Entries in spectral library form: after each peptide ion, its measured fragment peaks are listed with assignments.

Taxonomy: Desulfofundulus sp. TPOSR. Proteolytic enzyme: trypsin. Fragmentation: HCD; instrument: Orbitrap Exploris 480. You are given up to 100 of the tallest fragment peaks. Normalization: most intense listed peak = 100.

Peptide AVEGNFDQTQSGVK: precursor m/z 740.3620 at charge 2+
102.056	16	imm E
129.103	26	y1-18
143.118	100	a2
147.114	27	y1
169.063	13	?
171.114	61	b2
198.755	7	?
230.864	8	?
255.148	13	?
263.418	9	?
272.173	15	?
283.108	20	internal EGN-18
300.157	8	b3
301.116	11	internal EGN
315.135	8	?
356.225	8	?
366.992	9	?
380.328	7	?
390.238	21	y4
399.425	8	?
402.178	9	?
426.204	10	?
454.198	13	b5-17
518.300	13	y5
611.426	11	?
619.347	34	y6
646.798	17	y12-17^2
663.295	15	?
722.466	16	?
730.386	12	y7-17
747.409	28	y7
827.389	10	?
862.429	87	y8
918.084	10	?
1009.501	62	y9
1010.528	12	?
1123.542	19	y10
1163.570	11	?
1180.577	68	y11
1291.622	15	y12-18
1292.611	16	?
1309.601	48	y12
1310.627	25	?
Conf.: 99%

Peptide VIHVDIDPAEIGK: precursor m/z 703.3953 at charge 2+
110.072	39	imm H
120.082	15	?
129.102	52	y1-18
136.078	15	?
147.115	10	y1
157.136	9	?
175.120	23	?
187.147	11	?
201.124	9	?
204.136	33	y2
209.141	14	internal HV-28
237.135	14	internal HV
317.221	29	y3
350.220	73	b3
449.293	11	b4
516.245	31	?
517.248	79	?
564.323	10	b5
580.281	21	?
597.315	100	y11^2
614.352	83	y6
615.346	15	?
653.862	19	y12^2
675.333	64	?
681.330	15	?
682.325	17	?
712.424	12	?
729.376	15	y7
792.437	37	b7
857.467	11	?
859.672	10	?
877.412	13	?
895.499	10	?
905.035	11	?
957.499	43	y9
979.461	16	?
1056.573	46	y10
1089.553	12	b10
1158.617	12	?
1193.608	12	y11
Conf.: 99%

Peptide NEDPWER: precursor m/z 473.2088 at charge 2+
102.056	6	imm E
104.054	9	?
119.774	1	?
120.082	2	?
129.103	36	?
130.087	2	?
133.061	2	?
136.076	2	?
141.066	13	?
147.114	9	?
152.035	2	?
158.094	7	y1-17
159.095	2	imm W
169.062	13	?
169.099	2	?
170.094	3	?
173.129	3	?
175.120	11	y1
185.058	2	?
186.068	1	?
186.088	43	?
189.070	3	?
196.145	10	?
199.072	4	?
199.146	2	?
216.099	9	a2
218.098	3	?
224.104	4	?
224.141	4	?
226.084	6	b2-18
226.127	2	?
226.156	10	?
227.067	2	b2-17
228.134	2	?
244.097	9	b2
244.167	100	?
246.157	4	?
258.149	2	?
272.173	13	?
275.173	11	?
288.141	6	?
294.153	7	y4^2
300.105	3	?
303.117	2	?
312.105	4	?
317.129	2	?
325.070	3	?
329.130	6	?
341.183	2	?
357.125	16	?
359.195	5	?
360.186	3	?
375.200	3	?
385.157	3	?
385.212	3	?
421.181	3	?
428.201	2	?
433.161	2	?
435.175	3	?
438.184	2	?
441.216	2	?
447.191	4	?
456.191	3	?
463.729	5	?
464.217	2	?
490.244	3	y3
504.244	4	?
516.251	6	?
570.271	3	y4-17
571.350	6	?
572.346	4	?
587.296	51	y4
602.377	2	?
619.278	3	?
621.293	3	?
628.369	32	?
659.374	2	?
685.310	2	?
702.322	12	y5
703.311	3	?
718.358	4	?
720.331	4	?
721.318	9	?
759.412	17	?
769.382	2	?
831.371	2	y6
841.349	9	?
842.368	4	?
Conf.: 98%